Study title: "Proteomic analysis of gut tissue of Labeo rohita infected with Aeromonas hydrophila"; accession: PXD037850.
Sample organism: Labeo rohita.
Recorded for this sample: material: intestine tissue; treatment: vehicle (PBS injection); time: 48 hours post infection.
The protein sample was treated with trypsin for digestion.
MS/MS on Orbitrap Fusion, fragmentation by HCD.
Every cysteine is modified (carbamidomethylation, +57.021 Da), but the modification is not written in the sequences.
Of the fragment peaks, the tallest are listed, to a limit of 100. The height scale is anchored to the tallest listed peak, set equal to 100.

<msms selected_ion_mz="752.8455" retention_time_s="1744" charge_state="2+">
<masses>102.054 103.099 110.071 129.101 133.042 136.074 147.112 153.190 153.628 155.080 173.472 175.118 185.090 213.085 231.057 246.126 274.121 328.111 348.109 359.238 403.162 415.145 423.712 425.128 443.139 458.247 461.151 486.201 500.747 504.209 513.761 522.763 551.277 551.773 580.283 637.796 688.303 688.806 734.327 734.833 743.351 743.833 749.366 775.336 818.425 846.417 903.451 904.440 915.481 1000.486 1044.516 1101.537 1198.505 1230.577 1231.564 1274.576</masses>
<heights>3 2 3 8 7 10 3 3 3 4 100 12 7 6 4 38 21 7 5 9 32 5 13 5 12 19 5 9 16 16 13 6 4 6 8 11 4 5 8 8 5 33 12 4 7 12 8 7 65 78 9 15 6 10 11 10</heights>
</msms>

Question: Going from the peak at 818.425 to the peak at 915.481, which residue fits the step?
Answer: Subtraction gives 97.056, which matches the residue mass of proline (P) (97.053).

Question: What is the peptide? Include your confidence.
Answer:
#1 ETDDEPSEKDALR, 99%

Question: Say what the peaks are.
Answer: 102.05 (a1) | 175.12 (y1) | 213.09 (b2-H2O) | 328.11 (b3-H2O) | 359.24 (y3) | 443.14 (b4-H2O) | 458.25 (y8++) | 461.15 (b4) | 513.76 (y9-H2O++) | 522.76 (y9++) | 580.28 (y10++) | 637.80 (y11++) | 688.30 (y12++) | 688.81 (y12++ iso1) | 743.83 (precursor-H2O++) | 818.43 (y7) | 915.48 (y8) | 1044.52 (y9) | 1274.58 (y11)

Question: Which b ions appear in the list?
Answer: b4.

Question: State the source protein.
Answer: fructose-bisphosphatase (ROHU_005286, A0A498N7A4), residues 112 to 124 (shared; other genes: 1).

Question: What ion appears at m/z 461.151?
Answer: Ion: b4. m/z: 461.151. Corresponds to the first 4 residues (ETDD), charge 1+.

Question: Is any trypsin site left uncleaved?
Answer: 1, namely after K9.